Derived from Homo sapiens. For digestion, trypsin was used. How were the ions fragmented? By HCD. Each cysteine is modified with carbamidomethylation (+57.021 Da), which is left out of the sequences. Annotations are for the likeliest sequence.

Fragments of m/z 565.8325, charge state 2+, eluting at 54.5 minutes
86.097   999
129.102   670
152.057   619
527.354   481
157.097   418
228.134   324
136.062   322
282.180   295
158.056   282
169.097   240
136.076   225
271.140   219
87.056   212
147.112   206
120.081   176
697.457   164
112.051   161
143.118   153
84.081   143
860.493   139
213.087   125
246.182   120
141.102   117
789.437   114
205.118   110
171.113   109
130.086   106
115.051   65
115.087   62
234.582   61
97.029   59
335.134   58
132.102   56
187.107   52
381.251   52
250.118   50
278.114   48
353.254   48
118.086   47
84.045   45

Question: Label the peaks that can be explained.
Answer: immonium K-NH3 at 84.081, immonium L/I at 86.097, immonium N at 87.056, a(1) at 129.102, y(1)-NH3 at 130.086, immonium Y at 136.076, internal PA-CO at 141.102, internal GI-CO at 143.118, y(1) at 147.112, b(1) at 157.097, internal PA at 169.097, internal GI at 171.113, y(2) at 246.182, internal NY-CO at 250.118, b(2) at 271.140, internal NY at 278.114, internal IPA at 282.180, internal NYG at 335.134, internal PAIV at 381.251, y(5) at 527.354, y(7) at 697.457

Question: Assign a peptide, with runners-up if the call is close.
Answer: [Carbamyl]-LNYGIPAIVK
Confidence: confident, 99%
Alternatives: nothing close

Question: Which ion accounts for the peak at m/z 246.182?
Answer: The annotation at m/z 246.182 is y(2), which stands for the last 2 residues (VK), charge 1+.

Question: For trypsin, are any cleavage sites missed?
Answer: Zero missed sites.